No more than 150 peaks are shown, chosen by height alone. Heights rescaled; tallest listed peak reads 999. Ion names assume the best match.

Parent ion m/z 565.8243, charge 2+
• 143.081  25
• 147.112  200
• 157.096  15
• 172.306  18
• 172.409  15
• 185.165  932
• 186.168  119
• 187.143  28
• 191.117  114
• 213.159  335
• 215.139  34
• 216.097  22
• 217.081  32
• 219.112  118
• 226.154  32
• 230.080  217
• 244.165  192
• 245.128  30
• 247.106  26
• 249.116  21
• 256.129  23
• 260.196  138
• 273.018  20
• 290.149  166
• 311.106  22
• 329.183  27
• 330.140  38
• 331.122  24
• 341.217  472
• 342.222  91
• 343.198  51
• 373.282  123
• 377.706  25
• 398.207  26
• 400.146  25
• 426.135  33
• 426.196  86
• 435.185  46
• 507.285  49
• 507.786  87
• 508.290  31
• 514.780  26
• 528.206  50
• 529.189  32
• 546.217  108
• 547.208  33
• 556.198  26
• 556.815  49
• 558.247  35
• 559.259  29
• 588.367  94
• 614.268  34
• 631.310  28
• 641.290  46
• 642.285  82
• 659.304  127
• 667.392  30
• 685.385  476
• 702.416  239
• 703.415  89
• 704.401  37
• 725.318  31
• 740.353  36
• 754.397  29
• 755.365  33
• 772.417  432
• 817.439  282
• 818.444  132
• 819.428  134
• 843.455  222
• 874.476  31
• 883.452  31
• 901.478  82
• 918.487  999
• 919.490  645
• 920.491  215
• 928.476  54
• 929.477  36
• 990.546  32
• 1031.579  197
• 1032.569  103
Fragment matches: 147.112 = y1, 185.165 = a2, 186.168 = a2 M+1, 187.143 = internal LT-CO, 213.159 = b2, 215.139 = internal LT, 216.097 = internal SQ, 217.081 = internal TD, 260.196 = y2, 329.183 = internal SQI, 330.140 = internal NSQ, 331.122 = internal TDN, 343.198 = y6-NH3^2, 373.282 = y3, 507.285 = y9-H2O^2, 556.815 = prec-H2O^2, 588.367 = y5, 685.385 = y6-NH3, 702.416 = y6, 703.415 = y6 M+1, 740.353 = b7-H2O, 817.439 = y7, 818.444 = y7 M+1, 918.487 = y8, 919.490 = y8 M+1, 920.491 = y8 M+2, 1031.579 = y9
Putative peptide: VLTDNSQILK
Assignment confidence: almost certain, 99%
Runners-up: none close
PTMs: none | Formula: C49H87N13O17 | Calculated monoisotopic mass: 1129.6343 Da | Error: -0.2 ppm | Cleavages seen: 8 of 9 | Taxon: Bdellovibrio bacteriovorus | Observed mass: 1129.634 Da | Residues whose order the peaks leave open: S6-Q7
Looks chimeric with: YM(+15.99)DYSLPPK (2+, m/z 565.26): 244.165 = y2, 311.106 = b2, 341.217 = y3, 426.135 = b3, 704.401 = y6, 819.428 = y7

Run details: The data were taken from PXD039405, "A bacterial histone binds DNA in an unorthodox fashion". Proteins were cut into peptides with trypsin. Dissociation method: HCD.